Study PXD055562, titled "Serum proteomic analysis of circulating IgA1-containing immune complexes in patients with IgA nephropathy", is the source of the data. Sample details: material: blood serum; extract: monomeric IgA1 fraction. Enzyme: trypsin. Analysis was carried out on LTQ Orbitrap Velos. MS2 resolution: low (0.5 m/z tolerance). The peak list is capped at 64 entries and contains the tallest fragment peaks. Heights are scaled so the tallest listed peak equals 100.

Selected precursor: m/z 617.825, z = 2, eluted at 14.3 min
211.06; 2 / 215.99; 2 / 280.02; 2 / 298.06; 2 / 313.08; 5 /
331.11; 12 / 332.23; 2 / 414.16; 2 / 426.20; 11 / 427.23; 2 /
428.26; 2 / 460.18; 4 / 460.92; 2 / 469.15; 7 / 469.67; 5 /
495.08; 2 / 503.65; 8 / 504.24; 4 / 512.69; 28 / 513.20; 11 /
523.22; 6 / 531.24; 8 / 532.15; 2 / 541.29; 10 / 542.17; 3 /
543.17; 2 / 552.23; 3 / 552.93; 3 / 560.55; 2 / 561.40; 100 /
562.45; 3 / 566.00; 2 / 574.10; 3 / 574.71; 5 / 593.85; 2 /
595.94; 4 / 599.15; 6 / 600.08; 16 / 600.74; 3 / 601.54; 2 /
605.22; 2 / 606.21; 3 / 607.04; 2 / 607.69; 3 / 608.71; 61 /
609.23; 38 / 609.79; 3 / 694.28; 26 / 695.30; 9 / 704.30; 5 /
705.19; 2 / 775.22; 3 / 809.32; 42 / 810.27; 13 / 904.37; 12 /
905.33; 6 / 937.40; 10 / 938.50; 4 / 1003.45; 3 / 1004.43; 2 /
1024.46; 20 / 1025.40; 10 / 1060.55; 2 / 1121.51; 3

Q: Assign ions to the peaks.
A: 331.11 is y3, 460.18 is y4, 531.24 is y5, 694.28 is y6, 809.32 is y7, 937.40 is y8, 469.15 is y8++, 1024.46 is y9, 512.69 is y9++, 1121.51 is y10, 561.40 is y10++, 211.06 is b2, 298.06 is b3, 426.20 is b4, 541.29 is b5, 704.30 is b6, 775.22 is b7, 904.37 is b8, 1003.45 is b9, 1060.55 is b10, 313.08 is y3-H2O, 523.22 is b5-H2O, 608.71 is precursor-H2O++, 427.23 is b4 isotope, 532.15 is y5 isotope, 542.17 is b5 isotope, 695.30 is y6 isotope, 705.19 is b6 isotope, 810.27 is y7 isotope, 905.33 is b8 isotope, 938.50 is y8 isotope, 1004.43 is b9 isotope, 1025.40 is y9 isotope

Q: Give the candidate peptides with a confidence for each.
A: LPSKDYAEVGR
Probability correct: 0.99